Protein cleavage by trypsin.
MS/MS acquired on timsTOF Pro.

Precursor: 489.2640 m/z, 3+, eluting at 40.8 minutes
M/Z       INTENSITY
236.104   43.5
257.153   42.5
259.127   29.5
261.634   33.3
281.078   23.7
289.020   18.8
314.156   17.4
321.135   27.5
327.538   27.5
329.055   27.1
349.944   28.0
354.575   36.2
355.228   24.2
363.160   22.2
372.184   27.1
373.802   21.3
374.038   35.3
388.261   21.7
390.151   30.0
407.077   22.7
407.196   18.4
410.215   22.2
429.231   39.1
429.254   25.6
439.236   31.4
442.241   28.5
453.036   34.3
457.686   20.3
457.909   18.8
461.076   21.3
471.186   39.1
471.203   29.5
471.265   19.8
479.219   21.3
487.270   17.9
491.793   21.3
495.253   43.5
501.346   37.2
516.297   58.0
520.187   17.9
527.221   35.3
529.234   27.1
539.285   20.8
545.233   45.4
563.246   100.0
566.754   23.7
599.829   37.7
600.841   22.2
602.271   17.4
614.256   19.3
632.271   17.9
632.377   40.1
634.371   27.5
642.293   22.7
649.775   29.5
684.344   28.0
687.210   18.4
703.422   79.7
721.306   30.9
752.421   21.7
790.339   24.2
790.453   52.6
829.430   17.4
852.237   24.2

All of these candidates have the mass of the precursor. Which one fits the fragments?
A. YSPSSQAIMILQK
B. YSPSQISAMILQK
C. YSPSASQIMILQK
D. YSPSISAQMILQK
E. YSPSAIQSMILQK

B
How many b and y ions match? 5 for A, 7 for B, 5 for C, 4 for D and 4 for E.

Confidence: 0.99
Assigned peaks:
| m/z | ion |
|---|---|
| 563.25 | b5 |
| 703.42 | y6 |
| 516.30 | y9^2+ |
| 790.45 | y7 |
| 545.23 | b5-H2O |
| 632.38 | y5 |
| 599.83 | y11-NH3^2+ |
| 501.35 | y4 |
| 429.25 | AMIL internal |
| 388.26 | y3 |